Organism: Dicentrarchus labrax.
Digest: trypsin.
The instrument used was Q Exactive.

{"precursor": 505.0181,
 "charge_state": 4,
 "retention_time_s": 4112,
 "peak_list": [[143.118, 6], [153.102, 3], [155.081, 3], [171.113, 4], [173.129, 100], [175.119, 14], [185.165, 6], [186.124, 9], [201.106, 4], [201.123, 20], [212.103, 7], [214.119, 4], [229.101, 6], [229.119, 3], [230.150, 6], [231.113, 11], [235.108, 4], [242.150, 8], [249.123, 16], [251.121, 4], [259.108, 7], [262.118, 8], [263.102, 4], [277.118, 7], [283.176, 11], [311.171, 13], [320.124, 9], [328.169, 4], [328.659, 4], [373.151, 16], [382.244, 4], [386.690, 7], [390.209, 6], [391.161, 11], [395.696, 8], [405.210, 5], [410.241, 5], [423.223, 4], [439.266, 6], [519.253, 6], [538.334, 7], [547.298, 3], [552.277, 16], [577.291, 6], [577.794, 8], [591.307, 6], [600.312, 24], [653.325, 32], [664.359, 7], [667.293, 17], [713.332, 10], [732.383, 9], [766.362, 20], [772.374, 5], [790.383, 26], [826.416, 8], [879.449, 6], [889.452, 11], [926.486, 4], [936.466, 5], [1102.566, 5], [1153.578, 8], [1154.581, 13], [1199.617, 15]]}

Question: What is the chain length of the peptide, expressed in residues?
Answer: It has 18 residues.

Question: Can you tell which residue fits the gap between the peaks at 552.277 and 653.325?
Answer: Measured gap 101.048 versus residue mass 101.048: a match to threonine (T).

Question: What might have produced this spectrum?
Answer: TVEFNVKPGGVVHTFTER, firm

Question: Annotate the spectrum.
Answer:
int(PG)	155.081
a2	173.129
y1	175.119
int(NV-CO)	186.124
b2	201.123
int(PGG)	212.103
int(NV)	214.119
int(VE)	229.119
int(TF-H2O)	231.113
int(TF)	249.123
int(EF-H2O)	259.108
int(FN)	262.118
int(EF)	277.118
int(KPG)	283.176
int(PGGV)	311.171
int(EFN-H2O)	373.151
int(VKPG)	382.244
y6-H2O²⁺	386.690
int(EFN)	391.161
y6²⁺	395.696
y3	405.210
int(PGGVV)	410.241
int(NVKP)	439.266
int(PGGVVH)	547.298
y4	552.277
y11-H2O²⁺	591.307
y11²⁺	600.312
y5	653.325
y12²⁺	664.359
y6-H2O	772.374
y6	790.383
y7	889.452
y10	1102.566
y11	1199.617
Probably co-isolated: AGLVDEFEK/2 at m/z 504.26, with b3 242.150, y3 423.223, y5 667.293, y6 766.362, y7 879.449, y8 936.466